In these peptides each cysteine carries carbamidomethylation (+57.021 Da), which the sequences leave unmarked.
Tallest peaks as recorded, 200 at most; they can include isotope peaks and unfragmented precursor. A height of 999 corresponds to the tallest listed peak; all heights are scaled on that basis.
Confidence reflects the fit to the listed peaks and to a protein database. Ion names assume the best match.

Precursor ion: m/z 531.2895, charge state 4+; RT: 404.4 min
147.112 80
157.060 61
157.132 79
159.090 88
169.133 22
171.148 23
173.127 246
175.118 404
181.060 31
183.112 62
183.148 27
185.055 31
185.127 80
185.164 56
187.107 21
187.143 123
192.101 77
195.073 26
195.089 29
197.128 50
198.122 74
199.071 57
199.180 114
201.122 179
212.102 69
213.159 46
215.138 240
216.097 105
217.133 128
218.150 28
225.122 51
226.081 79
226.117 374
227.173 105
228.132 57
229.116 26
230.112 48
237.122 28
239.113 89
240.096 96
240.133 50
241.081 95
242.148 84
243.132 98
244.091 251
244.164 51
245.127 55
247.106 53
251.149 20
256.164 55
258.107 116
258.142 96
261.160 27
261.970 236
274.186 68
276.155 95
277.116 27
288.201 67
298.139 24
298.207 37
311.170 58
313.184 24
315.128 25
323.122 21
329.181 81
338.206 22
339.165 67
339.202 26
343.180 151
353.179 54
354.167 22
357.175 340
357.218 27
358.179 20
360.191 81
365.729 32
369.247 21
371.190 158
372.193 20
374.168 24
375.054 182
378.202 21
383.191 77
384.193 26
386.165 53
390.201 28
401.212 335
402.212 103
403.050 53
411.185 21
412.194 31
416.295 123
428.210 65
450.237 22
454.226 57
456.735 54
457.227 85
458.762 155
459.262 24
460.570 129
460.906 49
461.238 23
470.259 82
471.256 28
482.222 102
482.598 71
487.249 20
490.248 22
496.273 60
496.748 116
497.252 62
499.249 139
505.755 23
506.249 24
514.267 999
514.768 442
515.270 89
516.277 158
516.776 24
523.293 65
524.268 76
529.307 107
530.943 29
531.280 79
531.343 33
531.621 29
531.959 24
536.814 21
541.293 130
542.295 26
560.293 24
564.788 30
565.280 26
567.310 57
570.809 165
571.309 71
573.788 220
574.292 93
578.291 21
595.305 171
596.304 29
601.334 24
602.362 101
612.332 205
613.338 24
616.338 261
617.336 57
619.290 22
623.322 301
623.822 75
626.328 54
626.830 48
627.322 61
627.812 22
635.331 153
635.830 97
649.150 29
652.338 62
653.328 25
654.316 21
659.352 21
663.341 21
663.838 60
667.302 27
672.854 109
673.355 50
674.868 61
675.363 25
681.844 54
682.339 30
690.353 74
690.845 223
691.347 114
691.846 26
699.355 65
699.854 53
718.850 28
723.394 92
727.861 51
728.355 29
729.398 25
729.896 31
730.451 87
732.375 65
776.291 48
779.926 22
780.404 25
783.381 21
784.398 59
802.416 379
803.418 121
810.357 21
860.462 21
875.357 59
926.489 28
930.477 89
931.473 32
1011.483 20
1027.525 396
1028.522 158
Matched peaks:
157.132: int(IA-CO)
159.090: imm W
175.118: y1
185.127: int(IA)
198.122: int(PQ-CO)
199.180: int(LI-CO)
215.138: int(EL-CO)
216.097: a2
225.122: int(EL-H2O)
226.081: b2-H2O
226.117: int(PQ)
227.173: int(LI)
230.112: int(QE-CO)
240.096: int(QE-H2O)
242.148: int(IQ)
243.132: int(EL)
244.091: b2
256.164: int(IAA)
258.107: int(QE)
313.184: int(AIQ)
329.181: a3
339.165: b3-H2O
339.202: int(LPQ)
343.180: y8+++
353.179: int(IQE-H2O)
357.175: b3
358.179: b3 M+1
369.247: int(LIAA)
371.190: int(IQE)
372.193: int(IQE) M+1
401.212: y3
402.212: int(WSK)
412.194: int(PQW)
456.735: y7-H2O++
457.227: y7-NH3++
470.259: b4
505.755: y8-NH3++
514.267: y8++
514.768: y8++ M+1
515.270: y8++ M+2
524.268: b5-NH3
529.307: y4
541.293: b5
542.295: b5 M+1
570.809: y9++
571.309: y9++ M+1
595.305: b6-NH3
596.304: b6-NH3 M+1
612.332: b6
613.338: b6 M+1
616.338: y5
617.336: y5 M+1
626.328: y10-H2O++
626.830: y10-H2O++ M+1
627.322: int(PQWSK)
635.331: y10++
635.830: y10++ M+1
690.353: y11-H2O++
690.845: y11-NH3++
691.347: y11-NH3++ M+1
691.846: y11-NH3++ M+2
699.355: y11++
699.854: y11++ M+1
784.398: y6-H2O
802.416: y6
803.418: y6 M+1
930.477: y7
931.473: y7 M+1
1027.525: y8
1028.522: y8 M+1
Ranking:
- NELIAAIQELPQWSKPER: 99%
Modifications: none
Elemental formula: C95H152N26O29
Precursor error: +3.3 ppm
Backbone bonds with an ion: 15 of 17
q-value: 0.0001
Order not shown by the fragments: N1-E2, P16-E17

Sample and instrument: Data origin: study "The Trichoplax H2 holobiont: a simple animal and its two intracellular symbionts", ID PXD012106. Source species: Trichoplax sp. H2. Conditions of this sample: material: whole animals. Digestion: trypsin. The spectra come from Q Exactive, and fragmentation was by HCD.